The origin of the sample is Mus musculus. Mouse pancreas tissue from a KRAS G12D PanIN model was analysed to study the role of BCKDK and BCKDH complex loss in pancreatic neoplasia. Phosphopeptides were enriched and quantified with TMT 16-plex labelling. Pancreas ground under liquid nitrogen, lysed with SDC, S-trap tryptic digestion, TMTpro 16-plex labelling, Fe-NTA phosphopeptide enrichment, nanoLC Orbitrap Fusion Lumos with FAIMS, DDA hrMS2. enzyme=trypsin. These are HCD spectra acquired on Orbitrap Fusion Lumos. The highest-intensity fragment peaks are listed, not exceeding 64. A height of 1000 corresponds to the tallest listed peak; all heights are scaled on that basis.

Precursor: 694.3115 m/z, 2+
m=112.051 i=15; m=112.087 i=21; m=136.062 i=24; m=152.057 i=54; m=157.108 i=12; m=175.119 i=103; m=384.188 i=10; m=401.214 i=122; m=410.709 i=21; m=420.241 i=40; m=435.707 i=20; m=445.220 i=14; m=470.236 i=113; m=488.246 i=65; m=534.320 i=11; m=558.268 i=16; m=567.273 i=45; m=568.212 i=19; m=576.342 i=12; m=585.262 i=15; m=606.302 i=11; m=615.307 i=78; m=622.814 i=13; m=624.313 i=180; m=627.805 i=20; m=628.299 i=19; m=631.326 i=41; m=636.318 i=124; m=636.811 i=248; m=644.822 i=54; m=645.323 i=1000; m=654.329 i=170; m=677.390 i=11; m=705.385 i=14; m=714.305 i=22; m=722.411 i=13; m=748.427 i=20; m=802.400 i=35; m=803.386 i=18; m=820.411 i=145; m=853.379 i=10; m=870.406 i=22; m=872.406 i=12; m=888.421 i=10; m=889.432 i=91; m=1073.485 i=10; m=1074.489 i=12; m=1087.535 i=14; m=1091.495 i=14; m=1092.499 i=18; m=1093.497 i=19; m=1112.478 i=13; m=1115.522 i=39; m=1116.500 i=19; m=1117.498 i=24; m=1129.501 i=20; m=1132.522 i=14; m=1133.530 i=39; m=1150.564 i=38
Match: [TMTpro]-DREDS[Phospho]PER, confident
Modified residues: a TMTpro tag on the N-terminus and phosphorylation on S5; Formula: C46[13C]7H88N15[15N]2O24P; Monoisotopic mass: 1386.6101 Da; Mass error: -1.2 ppm; Matched intensity: 56%; Bond coverage: 6 of 7; From protein: Clathrin interactor 1 (Clint1, Q99KN9); Protein positions: 231-238; Taxon: Mus musculus; Precursor neutral mass: 1386.608 Da
Peak identities:
m=112.051 i=15 [none]; m=112.087 i=21 [imm. R-NH3]; m=136.062 i=24 [none]; m=152.057 i=54 [none]; m=157.108 i=12 [y1-H2O]; m=175.119 i=103 [y1]; m=384.188 i=10 [y3-NH3]; m=401.214 i=122 [y3]; m=410.709 i=21 [b4++]; m=420.241 i=40 [b1]; m=435.707 i=20 [y7-H3PO4++]; m=445.220 i=14 [b5-H3PO4++]; m=470.236 i=113 [y4-H3PO4]; m=488.246 i=65 [none]; m=534.320 i=11 [none]; m=558.268 i=16 [b7-H3PO4++]; m=567.273 i=45 [none]; m=568.212 i=19 [y4]; m=576.342 i=12 [b2]; m=585.262 i=15 [y5-H3PO4]; m=606.302 i=11 [none]; m=615.307 i=78 [none]; m=622.814 i=13 [none]; m=624.313 i=180 [none]; m=627.805 i=20 [none]; m=628.299 i=19 [none]; m=631.326 i=41 [none]; m=636.318 i=124 [none]; m=636.811 i=248 [none]; m=644.822 i=54 [none]; m=645.323 i=1000 [parent-H3PO4++]; m=654.329 i=170 [none]; m=677.390 i=11 [a3]; m=705.385 i=14 [b3]; m=714.305 i=22 [y6-H3PO4]; m=722.411 i=13 [none]; m=748.427 i=20 [none]; m=802.400 i=35 [b4-H2O]; m=803.386 i=18 [b4-NH3]; m=820.411 i=145 [b4]; m=853.379 i=10 [none]; m=870.406 i=22 [y7-H3PO4]; m=872.406 i=12 [none]; m=888.421 i=10 [none]; m=889.432 i=91 [b5-H3PO4]; m=1073.485 i=10 [none]; m=1074.489 i=12 [none]; m=1087.535 i=14 [none]; m=1091.495 i=14 [none]; m=1092.499 i=18 [none]; m=1093.497 i=19 [none]; m=1112.478 i=13 [none]; m=1115.522 i=39 [b7-H3PO4]; m=1116.500 i=19 [none]; m=1117.498 i=24 [none]; m=1129.501 i=20 [none]; m=1132.522 i=14 [none]; m=1133.530 i=39 [none]; m=1150.564 i=38 [none]